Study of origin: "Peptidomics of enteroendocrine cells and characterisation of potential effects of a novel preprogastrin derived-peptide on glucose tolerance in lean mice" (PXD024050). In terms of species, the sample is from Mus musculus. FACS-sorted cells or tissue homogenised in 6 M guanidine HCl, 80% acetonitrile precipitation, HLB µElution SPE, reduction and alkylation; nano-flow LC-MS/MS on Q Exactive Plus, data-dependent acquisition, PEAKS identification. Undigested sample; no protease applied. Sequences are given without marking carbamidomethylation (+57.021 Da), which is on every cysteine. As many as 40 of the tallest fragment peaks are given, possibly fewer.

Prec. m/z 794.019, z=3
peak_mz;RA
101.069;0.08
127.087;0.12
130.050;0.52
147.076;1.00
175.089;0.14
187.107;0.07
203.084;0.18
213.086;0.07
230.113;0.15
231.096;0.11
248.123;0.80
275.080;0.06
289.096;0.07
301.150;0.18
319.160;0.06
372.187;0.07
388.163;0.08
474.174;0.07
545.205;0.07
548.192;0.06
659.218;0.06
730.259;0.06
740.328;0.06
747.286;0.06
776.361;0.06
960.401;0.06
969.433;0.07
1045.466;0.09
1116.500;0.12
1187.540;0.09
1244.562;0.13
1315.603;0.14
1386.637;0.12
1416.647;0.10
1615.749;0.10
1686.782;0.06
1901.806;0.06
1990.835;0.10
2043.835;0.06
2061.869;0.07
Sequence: AMANCQAAQGQYVHTGSSGAAATQ 0.90
Modified residues: only the fixed ones; Calculated monoisotopic mass: 2379.0332 Da; Bonds covered: 9 of 23; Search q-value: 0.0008; From protein: Fructose-bisphosphate aldolase B (Aldob, Q91Y97); Location: 332-355; Species: Mus musculus; Measured neutral mass: 2379.035 Da
Matched peaks:
* 147.076 = y1
* 248.123 = y2
* 319.160 = y3
* 203.084 = b2
* 388.163 = b4
* 548.192 = b5
* 747.286 = b7
* 960.401 = b19++
* 1990.835 = b20
* 2061.869 = b21
* 130.050 = y1-NH3
* 230.113 = y2-H2O
* 231.096 = y2-NH3
* 301.150 = y3-H2O
* 372.187 = y4-H2O
* 969.433 = y11-H2O
* 1416.647 = y15-H2O
* 1615.749 = y17-H2O
* 1686.782 = y18-H2O
* 659.218 = b6-NH3
* 730.259 = b7-NH3
* 1901.806 = b19-H2O
* 175.089 = a2
* 275.080 = int. NC
* 289.096 = int. CQ
* 474.174 = int. ANCQ
* 101.069 = Q immonium